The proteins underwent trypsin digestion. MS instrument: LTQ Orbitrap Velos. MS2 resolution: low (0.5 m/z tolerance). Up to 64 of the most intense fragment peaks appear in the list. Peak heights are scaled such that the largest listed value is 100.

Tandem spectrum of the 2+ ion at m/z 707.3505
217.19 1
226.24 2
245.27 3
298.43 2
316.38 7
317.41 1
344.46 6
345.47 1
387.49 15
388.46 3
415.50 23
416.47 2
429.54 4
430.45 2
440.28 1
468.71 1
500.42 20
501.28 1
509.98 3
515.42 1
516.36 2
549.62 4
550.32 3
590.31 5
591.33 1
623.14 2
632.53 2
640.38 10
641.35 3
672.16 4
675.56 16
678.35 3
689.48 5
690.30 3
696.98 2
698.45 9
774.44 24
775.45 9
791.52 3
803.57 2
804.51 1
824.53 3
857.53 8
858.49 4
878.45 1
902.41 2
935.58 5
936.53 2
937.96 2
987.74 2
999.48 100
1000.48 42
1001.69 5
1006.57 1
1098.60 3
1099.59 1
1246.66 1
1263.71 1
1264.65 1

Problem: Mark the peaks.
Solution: y9 (999.48), y9 isotope (1000.48), y7 (774.44), y9++ (500.42), y7++ or a4 (387.49), b6 (640.38), y7 isotope (775.45), p-H2O++ (698.45), y5 (590.31), y10 (1098.60), b8 (824.53), b6 isotope (641.35), y8 (902.41), y10 isotope (1099.59), y5 isotope (591.33)

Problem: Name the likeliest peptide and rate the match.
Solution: APFVPQPSPGM[+15.9949]NR
Probability: 90%
Runners-up: APFVPQPSP[+15.9949]GMNR, 10%
The fragments leave the site open.

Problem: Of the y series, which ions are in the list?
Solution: y5, y7, y8, y9 and y10.

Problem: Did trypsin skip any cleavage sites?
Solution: None.

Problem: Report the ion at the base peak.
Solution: m/z 999.48 is assigned as y9, that is, the last 9 residues (PQPSPGMNR), charge 1+.

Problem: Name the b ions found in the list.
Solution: b6 and b8.